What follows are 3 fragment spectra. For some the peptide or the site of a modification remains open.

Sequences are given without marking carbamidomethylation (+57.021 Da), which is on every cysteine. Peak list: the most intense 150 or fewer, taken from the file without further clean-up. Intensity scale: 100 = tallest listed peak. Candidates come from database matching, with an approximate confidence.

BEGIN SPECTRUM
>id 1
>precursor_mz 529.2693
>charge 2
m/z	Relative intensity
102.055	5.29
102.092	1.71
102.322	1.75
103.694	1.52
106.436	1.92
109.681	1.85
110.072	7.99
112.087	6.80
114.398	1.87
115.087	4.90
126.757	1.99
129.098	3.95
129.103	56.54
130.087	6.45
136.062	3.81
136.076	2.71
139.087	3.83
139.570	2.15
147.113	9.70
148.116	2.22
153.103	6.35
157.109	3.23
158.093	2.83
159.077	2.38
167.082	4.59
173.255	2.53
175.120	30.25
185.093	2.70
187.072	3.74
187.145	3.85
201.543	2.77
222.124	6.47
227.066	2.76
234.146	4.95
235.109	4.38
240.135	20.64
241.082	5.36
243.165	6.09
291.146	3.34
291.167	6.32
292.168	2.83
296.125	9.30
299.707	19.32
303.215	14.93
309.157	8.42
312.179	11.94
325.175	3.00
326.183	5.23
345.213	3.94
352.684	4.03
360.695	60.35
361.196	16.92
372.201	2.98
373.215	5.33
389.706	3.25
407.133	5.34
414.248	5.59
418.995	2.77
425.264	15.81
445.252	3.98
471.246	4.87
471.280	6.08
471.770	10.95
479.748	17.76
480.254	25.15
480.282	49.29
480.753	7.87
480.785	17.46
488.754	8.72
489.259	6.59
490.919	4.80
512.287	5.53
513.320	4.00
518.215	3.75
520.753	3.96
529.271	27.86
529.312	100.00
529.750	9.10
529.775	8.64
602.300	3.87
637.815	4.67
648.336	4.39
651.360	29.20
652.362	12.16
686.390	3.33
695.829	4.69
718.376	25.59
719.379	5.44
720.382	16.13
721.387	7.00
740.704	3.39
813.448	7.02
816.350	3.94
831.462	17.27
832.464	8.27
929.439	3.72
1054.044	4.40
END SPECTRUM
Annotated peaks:
- y1, 147.11
- y2, 234.15
- y3, 291.17
- y8, 816.35
- y9, 929.44
- y1-H2O, 129.10
- y1-NH3, 130.09
- y8-H3PO4, 718.38
- y9-H3PO4, 831.46
- b9-H3PO4, 813.45
- precursor-H3PO4^2, 480.28
- precursor-NH3^2, 520.75
- precursor^2, 529.27
- y1 isotope, 148.12
- y3 isotope, 292.17
- precursor-H3PO4^2 isotope, 480.79
- precursor^2 isotope, 529.78
- y8-H3PO4 isotope, 719.38
- y9-H3PO4 isotope, 832.46
Peptide call: KLGS(ph)TTVGSK (possible); alternatively KLGST(ph)TVGSK (unlikely); alternatively KLGSTT(ph)VGSK (unlikely)
Same sequence; the site is what is uncertain.

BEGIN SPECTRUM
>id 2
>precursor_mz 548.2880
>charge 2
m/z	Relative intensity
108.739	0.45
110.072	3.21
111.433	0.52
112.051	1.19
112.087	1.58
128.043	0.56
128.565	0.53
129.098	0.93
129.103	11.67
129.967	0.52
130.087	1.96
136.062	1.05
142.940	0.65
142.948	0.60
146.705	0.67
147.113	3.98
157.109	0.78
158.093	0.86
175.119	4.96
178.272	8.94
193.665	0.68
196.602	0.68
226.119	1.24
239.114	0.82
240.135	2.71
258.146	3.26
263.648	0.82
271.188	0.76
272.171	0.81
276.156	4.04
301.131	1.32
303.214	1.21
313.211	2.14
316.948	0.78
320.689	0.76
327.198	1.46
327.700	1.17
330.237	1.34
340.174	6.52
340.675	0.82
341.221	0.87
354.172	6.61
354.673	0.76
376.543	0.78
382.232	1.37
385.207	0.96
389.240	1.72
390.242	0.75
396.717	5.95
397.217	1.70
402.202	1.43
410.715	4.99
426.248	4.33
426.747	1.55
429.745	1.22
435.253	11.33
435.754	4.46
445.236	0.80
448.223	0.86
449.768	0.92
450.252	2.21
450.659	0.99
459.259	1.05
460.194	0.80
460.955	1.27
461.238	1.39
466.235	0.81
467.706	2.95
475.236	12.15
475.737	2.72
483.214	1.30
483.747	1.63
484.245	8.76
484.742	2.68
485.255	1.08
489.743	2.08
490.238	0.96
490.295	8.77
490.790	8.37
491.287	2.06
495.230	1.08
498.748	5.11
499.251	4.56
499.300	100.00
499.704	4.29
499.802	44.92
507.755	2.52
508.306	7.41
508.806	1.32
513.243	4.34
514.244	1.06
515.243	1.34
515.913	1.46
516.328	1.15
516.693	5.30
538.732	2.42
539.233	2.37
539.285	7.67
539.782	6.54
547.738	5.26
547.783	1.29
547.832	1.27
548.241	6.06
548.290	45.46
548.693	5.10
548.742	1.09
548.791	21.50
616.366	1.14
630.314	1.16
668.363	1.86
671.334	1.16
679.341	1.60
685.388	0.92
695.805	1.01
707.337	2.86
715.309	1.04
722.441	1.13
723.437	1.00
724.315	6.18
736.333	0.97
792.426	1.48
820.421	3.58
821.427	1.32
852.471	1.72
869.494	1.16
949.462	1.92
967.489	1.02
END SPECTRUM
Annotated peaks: -
Peptide call: unidentified

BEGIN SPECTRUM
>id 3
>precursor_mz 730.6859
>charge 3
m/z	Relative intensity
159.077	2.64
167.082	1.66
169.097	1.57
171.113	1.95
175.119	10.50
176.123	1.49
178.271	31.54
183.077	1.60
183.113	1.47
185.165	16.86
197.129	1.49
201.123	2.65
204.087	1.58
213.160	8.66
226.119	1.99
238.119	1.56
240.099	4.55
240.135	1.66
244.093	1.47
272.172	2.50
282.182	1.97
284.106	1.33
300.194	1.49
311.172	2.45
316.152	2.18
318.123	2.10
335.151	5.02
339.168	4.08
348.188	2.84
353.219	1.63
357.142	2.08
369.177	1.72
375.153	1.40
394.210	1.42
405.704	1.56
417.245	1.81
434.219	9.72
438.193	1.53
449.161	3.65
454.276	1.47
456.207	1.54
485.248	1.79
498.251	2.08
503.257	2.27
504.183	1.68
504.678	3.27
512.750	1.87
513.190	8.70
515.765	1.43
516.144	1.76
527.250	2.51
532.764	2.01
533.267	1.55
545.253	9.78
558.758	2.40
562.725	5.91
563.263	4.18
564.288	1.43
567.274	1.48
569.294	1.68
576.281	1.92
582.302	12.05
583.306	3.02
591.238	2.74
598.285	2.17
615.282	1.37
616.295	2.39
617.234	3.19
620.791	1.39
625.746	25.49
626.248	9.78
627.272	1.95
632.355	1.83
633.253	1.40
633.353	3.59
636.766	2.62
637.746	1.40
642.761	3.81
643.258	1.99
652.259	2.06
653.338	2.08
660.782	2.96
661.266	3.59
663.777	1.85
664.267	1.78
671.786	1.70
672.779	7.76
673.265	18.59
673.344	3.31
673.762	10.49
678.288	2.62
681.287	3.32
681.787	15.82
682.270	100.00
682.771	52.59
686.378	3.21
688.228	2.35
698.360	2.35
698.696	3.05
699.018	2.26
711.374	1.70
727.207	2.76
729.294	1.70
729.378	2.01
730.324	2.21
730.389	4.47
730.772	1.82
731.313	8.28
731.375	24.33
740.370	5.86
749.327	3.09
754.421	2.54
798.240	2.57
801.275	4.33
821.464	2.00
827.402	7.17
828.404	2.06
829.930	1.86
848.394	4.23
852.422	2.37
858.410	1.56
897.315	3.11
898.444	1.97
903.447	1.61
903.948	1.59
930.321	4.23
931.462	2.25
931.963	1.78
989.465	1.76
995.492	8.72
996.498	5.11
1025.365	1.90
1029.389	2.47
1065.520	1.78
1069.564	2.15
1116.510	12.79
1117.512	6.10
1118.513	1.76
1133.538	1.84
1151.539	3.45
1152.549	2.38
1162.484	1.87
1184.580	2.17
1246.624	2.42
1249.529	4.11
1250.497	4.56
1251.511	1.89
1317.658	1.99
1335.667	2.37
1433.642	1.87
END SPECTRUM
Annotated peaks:
- y4, 348.19
- y5, 485.25
- y6, 582.30
- y7, 653.34
- y8, 740.37
- y9, 827.40
- y10, 898.44
- y11, 995.49
- y11^2, 498.25
- y12, 1162.48
- y13, 1249.53
- y15, 1433.64
- b2, 213.16
- b3, 300.19
- b7, 686.38
- y6-H2O, 564.29
- y12-H3PO4^2, 532.76
- y13-H3PO4, 1151.54
- y13-H3PO4^2, 576.28
- y15-H3PO4, 1335.67
- b3-H2O, 282.18
- b4-H2O, 353.22
- b6-H2O, 569.29
- a2, 185.17
- int(SEV), 316.15
- int(SASE), 375.15
- y12-H3PO4^2 isotope, 533.27
- y6 isotope, 583.31
- y9 isotope, 828.40
- y11 isotope, 996.50
- y13-H3PO4 isotope, 1152.55
Peptide call: VLSASEVAALSS(ph)PASSAPHSGGK (confident)
Modifications: phosphorylation on S12; Theoretical neutral mass: 2189.0365 Da; Precursor mass error: -0.3 ppm; Bond coverage: 14 of 22

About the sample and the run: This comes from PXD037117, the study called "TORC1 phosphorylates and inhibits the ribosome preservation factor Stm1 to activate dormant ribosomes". Species in the dataset: Saccharomyces cerevisiae and Homo sapiens. Acquired on Orbitrap Fusion Lumos.